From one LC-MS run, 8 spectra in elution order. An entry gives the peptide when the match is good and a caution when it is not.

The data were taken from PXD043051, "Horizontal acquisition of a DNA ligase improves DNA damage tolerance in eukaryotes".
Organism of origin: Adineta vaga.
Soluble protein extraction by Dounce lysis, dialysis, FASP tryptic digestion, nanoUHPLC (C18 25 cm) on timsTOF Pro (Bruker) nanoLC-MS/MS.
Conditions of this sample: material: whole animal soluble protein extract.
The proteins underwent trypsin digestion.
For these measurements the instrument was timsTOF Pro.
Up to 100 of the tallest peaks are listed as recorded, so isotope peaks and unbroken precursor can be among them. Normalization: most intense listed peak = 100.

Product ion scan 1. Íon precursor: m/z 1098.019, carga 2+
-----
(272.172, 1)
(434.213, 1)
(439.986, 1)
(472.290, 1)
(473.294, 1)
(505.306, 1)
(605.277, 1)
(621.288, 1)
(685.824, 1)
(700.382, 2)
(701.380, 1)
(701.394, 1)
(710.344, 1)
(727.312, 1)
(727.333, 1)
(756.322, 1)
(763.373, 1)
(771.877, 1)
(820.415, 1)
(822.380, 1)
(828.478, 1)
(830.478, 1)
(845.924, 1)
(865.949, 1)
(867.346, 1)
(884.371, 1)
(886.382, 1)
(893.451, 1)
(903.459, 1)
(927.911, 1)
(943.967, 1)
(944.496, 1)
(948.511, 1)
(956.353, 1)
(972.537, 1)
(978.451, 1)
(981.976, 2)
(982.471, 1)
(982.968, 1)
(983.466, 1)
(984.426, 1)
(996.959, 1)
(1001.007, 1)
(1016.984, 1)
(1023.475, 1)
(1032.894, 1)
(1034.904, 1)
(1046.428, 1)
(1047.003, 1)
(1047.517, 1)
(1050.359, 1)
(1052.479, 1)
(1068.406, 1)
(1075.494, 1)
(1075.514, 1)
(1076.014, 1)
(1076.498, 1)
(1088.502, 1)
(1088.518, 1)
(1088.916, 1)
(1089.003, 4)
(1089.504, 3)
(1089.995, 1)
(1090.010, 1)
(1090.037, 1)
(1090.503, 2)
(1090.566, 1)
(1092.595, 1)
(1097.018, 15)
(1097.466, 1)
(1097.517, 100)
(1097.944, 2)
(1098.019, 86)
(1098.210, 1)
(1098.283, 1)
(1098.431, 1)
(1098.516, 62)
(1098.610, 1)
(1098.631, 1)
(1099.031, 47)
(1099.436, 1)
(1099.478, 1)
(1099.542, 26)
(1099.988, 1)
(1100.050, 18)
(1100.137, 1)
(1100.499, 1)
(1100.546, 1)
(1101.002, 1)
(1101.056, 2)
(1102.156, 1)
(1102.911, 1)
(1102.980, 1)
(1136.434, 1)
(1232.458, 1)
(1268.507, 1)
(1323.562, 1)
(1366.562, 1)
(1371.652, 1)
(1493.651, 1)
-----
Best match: TEC[Carbamidomethyl]INHQYGFDKPMPVTR at M+2
Posterior probability: 90%
Calculated mass: 2192.0143 Da; Bonds covered: 6 of 17
Ions assigned:
mz,ion
472.290,y4+
700.382,y6+
701.380,y6+ 13C
828.478,y7+
893.451,y15-NH3++
981.976,y16++
982.471,y16++ 13C
982.968,y16++ 13C2
983.466,y16++ 13C3
1046.428,b8+
1088.502,precursor-NH3++
1089.003,precursor-NH3++ 13C
1089.504,precursor-NH3++ 13C2
1090.010,precursor-NH3++ 13C3
1090.566,y9+
1097.018,precursor++
1097.517,precursor++ 13C
1098.019,precursor++ 13C2
1493.651,b12+

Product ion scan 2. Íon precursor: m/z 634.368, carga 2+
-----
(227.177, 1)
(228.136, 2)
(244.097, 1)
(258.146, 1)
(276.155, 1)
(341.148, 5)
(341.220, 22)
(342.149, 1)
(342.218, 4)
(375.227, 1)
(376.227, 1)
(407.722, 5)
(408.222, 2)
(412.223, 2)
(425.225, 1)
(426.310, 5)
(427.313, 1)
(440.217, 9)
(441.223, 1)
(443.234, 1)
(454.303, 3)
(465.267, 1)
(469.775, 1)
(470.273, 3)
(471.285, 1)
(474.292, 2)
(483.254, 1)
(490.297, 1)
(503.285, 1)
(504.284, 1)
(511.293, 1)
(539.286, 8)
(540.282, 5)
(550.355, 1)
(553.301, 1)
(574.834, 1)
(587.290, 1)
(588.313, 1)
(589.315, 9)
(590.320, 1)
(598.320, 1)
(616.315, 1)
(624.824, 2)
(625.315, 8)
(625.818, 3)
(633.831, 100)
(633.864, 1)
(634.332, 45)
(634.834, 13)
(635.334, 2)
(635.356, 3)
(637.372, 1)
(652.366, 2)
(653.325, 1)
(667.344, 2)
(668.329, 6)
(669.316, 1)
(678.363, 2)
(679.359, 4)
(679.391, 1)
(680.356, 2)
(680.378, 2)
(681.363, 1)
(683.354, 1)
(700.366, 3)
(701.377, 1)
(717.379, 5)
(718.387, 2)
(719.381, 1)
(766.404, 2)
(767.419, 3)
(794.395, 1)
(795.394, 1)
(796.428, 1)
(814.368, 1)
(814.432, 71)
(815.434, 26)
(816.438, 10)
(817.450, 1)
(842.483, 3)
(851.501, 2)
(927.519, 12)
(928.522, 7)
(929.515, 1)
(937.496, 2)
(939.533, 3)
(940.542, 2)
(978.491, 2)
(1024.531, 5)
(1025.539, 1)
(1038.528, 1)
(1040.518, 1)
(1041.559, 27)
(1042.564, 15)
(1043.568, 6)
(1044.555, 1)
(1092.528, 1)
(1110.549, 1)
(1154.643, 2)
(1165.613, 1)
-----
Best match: LINLPQDVVEK
Posterior probability: 99%
Calculated mass: 1266.7184 Da; Bonds covered: 9 of 10
Ions assigned:
mz,ion
227.177,b2+
228.136,internal IN
258.146,y2-H2O+
276.155,y2+
341.148,internal PQD
341.220,b3+
342.149,internal PQD 13C
375.227,y3+
407.722,y7++
408.222,y7++ 13C
426.310,a4+
427.313,a4+ 13C
440.217,internal PQDV
441.223,internal PQDV 13C
454.303,b4+
474.292,y4+
539.286,internal PQDVV
589.315,y5+
590.320,y5+ 13C
668.329,internal PQDVVE
717.379,y6+
718.387,y6+ 13C
796.428,y7-H2O+
814.432,y7+
815.434,y7+ 13C
816.438,y7+ 13C2
927.519,y8+
928.522,y8+ 13C
1024.531,y9-NH3+
1025.539,y9-NH3+ 13C
1041.559,y9+
1042.564,y9+ 13C
1043.568,y9+ 13C2
1154.643,y10+

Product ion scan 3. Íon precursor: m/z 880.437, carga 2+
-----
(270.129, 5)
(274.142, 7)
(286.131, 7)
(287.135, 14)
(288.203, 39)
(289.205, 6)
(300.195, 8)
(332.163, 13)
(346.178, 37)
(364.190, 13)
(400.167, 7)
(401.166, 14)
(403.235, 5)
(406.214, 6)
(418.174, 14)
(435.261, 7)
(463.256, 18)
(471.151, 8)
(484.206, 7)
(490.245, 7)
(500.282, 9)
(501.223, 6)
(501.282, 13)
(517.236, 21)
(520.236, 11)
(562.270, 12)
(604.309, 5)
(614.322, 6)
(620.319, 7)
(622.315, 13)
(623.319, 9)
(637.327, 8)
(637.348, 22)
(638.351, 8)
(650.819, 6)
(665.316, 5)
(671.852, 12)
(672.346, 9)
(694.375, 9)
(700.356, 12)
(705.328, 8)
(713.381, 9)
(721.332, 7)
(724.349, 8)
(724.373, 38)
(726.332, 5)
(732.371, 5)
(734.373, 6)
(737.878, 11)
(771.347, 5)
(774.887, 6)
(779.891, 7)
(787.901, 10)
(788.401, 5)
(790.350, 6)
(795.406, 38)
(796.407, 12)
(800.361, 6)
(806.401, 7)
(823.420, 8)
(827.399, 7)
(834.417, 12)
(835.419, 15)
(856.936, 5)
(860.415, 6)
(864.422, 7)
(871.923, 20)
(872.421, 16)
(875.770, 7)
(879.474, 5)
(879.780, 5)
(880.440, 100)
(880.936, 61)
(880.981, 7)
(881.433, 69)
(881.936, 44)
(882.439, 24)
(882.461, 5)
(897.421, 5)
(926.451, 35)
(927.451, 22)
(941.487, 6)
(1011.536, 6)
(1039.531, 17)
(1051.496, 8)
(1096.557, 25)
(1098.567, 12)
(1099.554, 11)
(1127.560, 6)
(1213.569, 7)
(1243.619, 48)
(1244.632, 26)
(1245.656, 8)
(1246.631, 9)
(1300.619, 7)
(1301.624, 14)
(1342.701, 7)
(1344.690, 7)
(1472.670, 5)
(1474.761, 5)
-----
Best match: NATMVFGLMASHPDVR[Methyl]
Posterior probability: 85%
Calculated mass: 1758.8545 Da; Bonds covered: 14 of 15
Ions assigned:
mz,ion
287.135,b3+
288.203,y2+
289.205,y2+ 13C
332.163,internal TMV
400.167,b4-H2O+
403.235,y3+
418.174,b4+
500.282,y4+
517.236,b5+
620.319,y5-NH3+
622.315,y11++
637.348,y5+
638.351,y5+ 13C
671.852,y12++
721.332,b7+
724.373,y6+
787.901,y14++
788.401,y14++ 13C
795.406,y7+
796.407,y7+ 13C
823.420,y15++
834.417,b8+
871.923,precursor-NH3++
872.421,precursor-NH3++ 13C
926.451,y8+
927.451,y8+ 13C
1039.531,y9+
1096.557,y10+
1243.619,y11+
1244.632,y11+ 13C
1342.701,y12+
1472.670,b14+

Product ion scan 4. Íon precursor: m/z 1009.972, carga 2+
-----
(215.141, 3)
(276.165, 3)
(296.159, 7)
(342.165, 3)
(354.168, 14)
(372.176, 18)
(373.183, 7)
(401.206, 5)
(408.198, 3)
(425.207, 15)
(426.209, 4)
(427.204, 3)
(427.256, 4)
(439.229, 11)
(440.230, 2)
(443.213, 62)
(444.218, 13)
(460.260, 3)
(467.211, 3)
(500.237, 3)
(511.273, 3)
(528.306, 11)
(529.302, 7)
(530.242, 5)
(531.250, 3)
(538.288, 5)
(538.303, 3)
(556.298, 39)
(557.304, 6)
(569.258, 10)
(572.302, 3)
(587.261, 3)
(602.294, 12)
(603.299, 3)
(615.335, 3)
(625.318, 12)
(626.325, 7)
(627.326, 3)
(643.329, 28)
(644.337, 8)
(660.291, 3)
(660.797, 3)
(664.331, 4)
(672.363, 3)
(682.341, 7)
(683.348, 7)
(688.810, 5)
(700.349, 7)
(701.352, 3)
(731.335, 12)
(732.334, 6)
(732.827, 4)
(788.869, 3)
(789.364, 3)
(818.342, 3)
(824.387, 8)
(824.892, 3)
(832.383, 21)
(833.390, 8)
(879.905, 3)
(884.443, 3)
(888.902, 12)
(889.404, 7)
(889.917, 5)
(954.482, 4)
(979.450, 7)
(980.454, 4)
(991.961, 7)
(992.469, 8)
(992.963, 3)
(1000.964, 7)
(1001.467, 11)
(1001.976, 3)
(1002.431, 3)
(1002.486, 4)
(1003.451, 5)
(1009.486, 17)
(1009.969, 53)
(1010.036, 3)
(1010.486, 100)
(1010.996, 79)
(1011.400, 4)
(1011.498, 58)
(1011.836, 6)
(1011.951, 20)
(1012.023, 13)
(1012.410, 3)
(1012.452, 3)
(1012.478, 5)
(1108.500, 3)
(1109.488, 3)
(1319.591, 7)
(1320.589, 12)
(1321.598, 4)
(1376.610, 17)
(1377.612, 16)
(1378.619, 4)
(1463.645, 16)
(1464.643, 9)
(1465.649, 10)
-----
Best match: no reliable match

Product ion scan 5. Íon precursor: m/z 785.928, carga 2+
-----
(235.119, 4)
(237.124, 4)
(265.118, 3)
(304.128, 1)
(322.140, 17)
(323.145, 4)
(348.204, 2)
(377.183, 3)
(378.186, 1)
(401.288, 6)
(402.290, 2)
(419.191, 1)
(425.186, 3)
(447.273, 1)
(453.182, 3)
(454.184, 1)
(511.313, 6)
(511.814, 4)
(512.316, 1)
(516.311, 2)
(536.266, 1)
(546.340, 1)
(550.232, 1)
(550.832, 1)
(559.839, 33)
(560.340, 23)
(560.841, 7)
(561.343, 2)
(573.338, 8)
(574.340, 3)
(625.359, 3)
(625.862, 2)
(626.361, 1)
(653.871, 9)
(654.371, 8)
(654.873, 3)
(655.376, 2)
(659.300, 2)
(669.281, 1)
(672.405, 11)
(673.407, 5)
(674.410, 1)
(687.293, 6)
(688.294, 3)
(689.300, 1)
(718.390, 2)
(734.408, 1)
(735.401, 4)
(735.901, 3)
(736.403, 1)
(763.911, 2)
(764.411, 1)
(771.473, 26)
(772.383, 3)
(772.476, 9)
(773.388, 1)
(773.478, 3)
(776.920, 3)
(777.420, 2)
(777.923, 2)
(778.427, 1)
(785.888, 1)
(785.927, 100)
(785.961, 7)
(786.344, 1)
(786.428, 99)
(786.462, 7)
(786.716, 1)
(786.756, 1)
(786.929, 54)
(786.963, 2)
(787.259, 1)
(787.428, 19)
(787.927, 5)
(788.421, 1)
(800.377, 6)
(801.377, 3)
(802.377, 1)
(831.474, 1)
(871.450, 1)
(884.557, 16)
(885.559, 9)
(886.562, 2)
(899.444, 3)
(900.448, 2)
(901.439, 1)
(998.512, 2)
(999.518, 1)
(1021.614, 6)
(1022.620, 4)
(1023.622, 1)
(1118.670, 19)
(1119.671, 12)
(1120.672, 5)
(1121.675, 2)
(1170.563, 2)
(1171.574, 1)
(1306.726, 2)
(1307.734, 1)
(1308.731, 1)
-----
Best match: no peptide assigned

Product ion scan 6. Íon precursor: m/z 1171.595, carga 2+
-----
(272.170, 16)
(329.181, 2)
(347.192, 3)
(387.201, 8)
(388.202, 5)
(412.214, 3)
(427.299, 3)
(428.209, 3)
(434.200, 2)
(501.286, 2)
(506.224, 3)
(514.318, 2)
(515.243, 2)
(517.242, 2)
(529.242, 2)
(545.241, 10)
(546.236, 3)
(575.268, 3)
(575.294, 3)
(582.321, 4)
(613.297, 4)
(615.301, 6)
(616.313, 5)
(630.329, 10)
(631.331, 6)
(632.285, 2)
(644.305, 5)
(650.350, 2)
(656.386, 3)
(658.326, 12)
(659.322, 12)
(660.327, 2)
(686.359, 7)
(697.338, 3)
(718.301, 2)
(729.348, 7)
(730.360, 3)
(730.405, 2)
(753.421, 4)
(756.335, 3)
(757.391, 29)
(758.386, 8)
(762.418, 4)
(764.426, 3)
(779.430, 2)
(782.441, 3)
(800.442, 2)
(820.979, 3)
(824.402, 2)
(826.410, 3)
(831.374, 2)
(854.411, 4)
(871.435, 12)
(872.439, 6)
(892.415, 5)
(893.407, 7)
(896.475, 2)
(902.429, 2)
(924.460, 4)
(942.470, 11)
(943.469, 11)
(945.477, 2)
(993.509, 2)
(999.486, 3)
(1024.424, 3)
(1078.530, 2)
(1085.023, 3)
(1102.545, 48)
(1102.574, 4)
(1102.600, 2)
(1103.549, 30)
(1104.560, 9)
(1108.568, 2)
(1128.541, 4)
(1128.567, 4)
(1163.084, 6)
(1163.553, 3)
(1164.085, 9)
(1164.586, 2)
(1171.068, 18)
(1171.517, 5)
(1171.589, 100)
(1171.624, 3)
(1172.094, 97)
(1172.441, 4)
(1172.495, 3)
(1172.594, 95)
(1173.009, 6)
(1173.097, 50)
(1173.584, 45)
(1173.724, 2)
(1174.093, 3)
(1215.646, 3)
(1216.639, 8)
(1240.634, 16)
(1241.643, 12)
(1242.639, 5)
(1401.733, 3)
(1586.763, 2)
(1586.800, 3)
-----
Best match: no reliable match

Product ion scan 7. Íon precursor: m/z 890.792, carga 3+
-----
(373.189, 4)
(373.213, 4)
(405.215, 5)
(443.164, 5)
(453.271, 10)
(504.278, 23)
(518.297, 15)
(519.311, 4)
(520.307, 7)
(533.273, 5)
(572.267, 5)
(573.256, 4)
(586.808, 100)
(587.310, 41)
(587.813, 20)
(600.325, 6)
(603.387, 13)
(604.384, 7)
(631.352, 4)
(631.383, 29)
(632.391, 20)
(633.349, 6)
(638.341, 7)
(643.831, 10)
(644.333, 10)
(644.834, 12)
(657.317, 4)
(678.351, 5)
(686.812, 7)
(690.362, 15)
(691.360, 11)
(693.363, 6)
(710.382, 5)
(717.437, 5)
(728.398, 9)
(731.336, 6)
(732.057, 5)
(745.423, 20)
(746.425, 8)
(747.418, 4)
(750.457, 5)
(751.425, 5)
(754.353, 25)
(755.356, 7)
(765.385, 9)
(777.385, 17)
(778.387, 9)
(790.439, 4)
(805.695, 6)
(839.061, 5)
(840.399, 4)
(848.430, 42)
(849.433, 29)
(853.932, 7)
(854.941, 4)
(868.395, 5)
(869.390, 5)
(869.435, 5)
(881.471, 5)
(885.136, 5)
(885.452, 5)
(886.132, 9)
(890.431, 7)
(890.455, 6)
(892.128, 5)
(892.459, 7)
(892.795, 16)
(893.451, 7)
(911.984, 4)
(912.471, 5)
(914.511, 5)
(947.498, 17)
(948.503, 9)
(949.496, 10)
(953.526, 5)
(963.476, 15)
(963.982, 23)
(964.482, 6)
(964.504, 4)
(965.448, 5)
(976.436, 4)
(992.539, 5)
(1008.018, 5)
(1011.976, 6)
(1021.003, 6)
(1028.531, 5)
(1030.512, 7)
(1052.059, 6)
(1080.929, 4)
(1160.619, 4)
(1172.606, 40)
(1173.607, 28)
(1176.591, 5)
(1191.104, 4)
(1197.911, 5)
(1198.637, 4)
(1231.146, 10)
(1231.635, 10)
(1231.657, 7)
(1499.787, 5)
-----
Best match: AGILYINPQDLGWGPQVATWIDSR
Posterior probability: 90%
Calculated mass: 2669.3602 Da; Bonds covered: 8 of 23
Ions assigned:
mz,ion
504.278,internal LYIN
518.297,b5+
586.808,y10++
587.310,y10++ 13C
587.813,y10++ 13C2
603.387,a6+
631.383,b6+
632.391,b6+ 13C
728.398,b7-NH3+
745.423,b7+
746.425,b7+ 13C
777.385,y6+
778.387,y6+ 13C
848.430,y7+
849.433,y7+ 13C
947.498,y8+
948.503,y8+ 13C
963.476,y17++
963.982,y17++ 13C
964.482,y17++ 13C2
1011.976,y18-NH3++
1172.606,y10+
1173.607,y10+ 13C
1198.637,b11+

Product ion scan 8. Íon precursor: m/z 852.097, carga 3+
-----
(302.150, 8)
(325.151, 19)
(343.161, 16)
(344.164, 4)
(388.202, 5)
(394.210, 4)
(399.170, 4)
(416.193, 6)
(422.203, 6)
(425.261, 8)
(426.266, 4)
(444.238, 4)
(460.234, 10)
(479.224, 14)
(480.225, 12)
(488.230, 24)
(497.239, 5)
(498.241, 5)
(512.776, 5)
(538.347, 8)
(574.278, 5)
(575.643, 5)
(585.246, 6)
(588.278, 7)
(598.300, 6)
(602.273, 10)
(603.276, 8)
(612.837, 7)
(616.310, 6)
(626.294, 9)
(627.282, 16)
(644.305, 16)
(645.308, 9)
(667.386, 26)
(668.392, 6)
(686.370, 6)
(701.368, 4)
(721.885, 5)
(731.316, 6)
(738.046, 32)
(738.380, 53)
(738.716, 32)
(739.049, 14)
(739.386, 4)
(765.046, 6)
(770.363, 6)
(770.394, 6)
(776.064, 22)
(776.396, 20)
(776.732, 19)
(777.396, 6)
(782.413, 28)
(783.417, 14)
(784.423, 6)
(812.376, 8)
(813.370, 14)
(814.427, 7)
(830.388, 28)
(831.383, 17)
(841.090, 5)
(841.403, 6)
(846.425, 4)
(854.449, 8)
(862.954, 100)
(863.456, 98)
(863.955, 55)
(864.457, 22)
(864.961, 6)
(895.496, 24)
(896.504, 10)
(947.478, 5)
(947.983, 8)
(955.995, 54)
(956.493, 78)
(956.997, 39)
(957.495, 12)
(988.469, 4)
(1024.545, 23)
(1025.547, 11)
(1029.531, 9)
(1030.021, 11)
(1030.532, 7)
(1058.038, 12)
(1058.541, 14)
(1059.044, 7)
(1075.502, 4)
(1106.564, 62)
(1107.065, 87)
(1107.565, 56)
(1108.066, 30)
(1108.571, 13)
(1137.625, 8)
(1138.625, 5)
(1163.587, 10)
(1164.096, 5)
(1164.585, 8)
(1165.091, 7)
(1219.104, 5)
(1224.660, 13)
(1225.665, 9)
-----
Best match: EVNPGFWPGQAFSLEIDE[Methyl]VLHR
Posterior probability: 45%
Could also be: EVNPGFWPGQAFSLEIDEVLHR[Methyl], probability 5%
The fragments leave the site open.
Ions assigned (best match):
mz,ion
302.150,internal PGF
325.151,b3-H2O+
343.161,b3+
344.164,b3+ 13C
416.193,internal NPGF
422.203,b4-H2O+
425.261,y3+
426.266,y3+ 13C
479.224,b5-H2O+
488.230,internal PGFW
497.239,b5+
512.776,y8++
588.278,internal PGQAFS
612.837,y10++
616.310,a6+
626.294,b6-H2O+
627.282,b6-NH3+
644.305,b6+
645.308,b6+ 13C
667.386,y5+
668.392,y5+ 13C
686.370,y11++
721.885,y12++
738.046,y19+++
738.380,y19+++ 13C
738.716,y19+++ 13C2
739.049,y19+++ 13C3
776.064,y20+++
776.396,y20+++ 13C
776.732,y20+++ 13C2
782.413,y6+
783.417,y6+ 13C
784.423,y6+ 13C2
812.376,b7-H2O+
814.427,y14++
830.388,b7+
846.425,precursor-NH3+++
854.449,y15-NH3++
862.954,y15++
863.456,y15++ 13C
863.955,y15++ 13C2
864.457,y15++ 13C3
895.496,y7+
896.504,y7+ 13C
947.478,y16-NH3++
947.983,y16-NH3++ 13C
955.995,y16++
956.493,y16++ 13C
956.997,y16++ 13C2
957.495,y16++ 13C3
1024.545,y8+
1025.547,y8+ 13C
1029.531,y17++
1058.038,y18++
1058.541,y18++ 13C
1059.044,y18++ 13C2
1106.564,y19++
1107.065,y19++ 13C
1107.565,y19++ 13C2
1108.066,y19++ 13C3
1137.625,y9+
1138.625,y9+ 13C
1163.587,y20++
1164.096,y20++ 13C
1224.660,y10+
1225.665,y10+ 13C